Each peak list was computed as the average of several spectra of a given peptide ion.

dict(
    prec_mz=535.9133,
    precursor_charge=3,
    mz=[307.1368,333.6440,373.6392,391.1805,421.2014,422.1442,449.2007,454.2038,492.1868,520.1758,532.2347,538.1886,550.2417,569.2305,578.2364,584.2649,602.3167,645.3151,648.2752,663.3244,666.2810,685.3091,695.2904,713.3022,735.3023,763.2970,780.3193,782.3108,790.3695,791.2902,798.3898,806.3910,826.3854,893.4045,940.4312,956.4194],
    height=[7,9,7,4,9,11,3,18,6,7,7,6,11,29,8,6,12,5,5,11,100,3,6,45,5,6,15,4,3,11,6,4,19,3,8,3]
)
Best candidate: YKEYELNPDFC(cam)K (near certain, 99%)
Mods: carbamidomethylation on C11
Formula: C73H104N16O23S
Matched intensity: 76%
Residues the ladder does not order: Y1-E3, C11-K12
Interpreted peaks: {"y2": 307.1368, "y3": 454.2038, "y4": 569.2305, "y5": 666.2810, "y5^2": 333.6440, "y6": 780.3193, "y7": 893.4045, "b3": 421.2014, "b4": 584.2649, "b5": 713.3022, "b6": 826.3854, "b7": 940.4312, "y5-H2O": 648.2752, "y6-NH3": 763.2970, "b5-H2O": 695.2904, "a5": 685.3091, "a6": 798.3898, "int. EYE": 422.1442, "int. PDFC(cam)": 520.1758, "int. KEYE": 550.2417}

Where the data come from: Sample: Zea mays. Fragment ions were generated by CID.